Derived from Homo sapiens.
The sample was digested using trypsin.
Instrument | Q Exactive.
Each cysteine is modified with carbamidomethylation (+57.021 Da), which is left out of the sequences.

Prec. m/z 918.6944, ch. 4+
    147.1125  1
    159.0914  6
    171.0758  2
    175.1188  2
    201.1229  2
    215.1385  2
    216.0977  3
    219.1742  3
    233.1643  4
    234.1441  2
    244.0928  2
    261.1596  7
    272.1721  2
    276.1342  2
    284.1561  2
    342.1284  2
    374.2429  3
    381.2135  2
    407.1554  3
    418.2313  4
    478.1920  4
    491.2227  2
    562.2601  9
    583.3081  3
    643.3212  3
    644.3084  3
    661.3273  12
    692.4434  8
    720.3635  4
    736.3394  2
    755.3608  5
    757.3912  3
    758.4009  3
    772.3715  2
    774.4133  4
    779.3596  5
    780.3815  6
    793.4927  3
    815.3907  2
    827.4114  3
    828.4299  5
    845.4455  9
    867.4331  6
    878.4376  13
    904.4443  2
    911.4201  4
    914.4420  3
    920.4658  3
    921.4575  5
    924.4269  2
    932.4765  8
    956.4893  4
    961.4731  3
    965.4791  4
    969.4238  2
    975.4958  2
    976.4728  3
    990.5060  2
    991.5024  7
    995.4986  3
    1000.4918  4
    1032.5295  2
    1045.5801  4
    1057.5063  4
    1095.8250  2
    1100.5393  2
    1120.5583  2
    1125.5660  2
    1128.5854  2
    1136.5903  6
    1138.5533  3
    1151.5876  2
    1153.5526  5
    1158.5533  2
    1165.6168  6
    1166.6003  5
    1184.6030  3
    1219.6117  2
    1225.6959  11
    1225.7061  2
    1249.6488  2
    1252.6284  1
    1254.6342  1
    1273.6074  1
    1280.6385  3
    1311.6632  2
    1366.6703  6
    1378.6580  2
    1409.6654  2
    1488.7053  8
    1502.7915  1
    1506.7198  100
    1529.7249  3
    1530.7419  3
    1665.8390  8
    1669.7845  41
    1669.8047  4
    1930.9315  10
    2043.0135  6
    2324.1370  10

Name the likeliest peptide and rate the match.
NTFQAVLASSDSSSYAIFLYPEDGLQFHTTFSK [99%]

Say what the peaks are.
- 147.1125: y1
- 216.0977: b2
- 233.1643: int(IF-CO)
- 234.1441: y2
- 261.1596: int(IF)
- 276.1342: int(FQ)
- 342.1284: int(PED)
- 374.2429: int(IFL)
- 381.2135: y3
- 491.2227: b4
- 562.2601: b5
- 583.3081: y5
- 643.3212: b6-H2O
- 644.3084: b6-NH3
- 661.3273: b6
- 720.3635: y6
- 757.3912: b7-NH3
- 774.4133: b7
- 828.4299: b8-NH3
- 845.4455: b8
- 867.4331: y7
- 914.4420: p-NH3++++
- 932.4765: b9
- 965.4791: y16++
- 995.4986: y8
- 1280.6385: y11
- 1409.6654: y12
- 1488.7053: y13-H2O
- 1506.7198: y13
- 1669.7845: y14
- 2043.0135: y17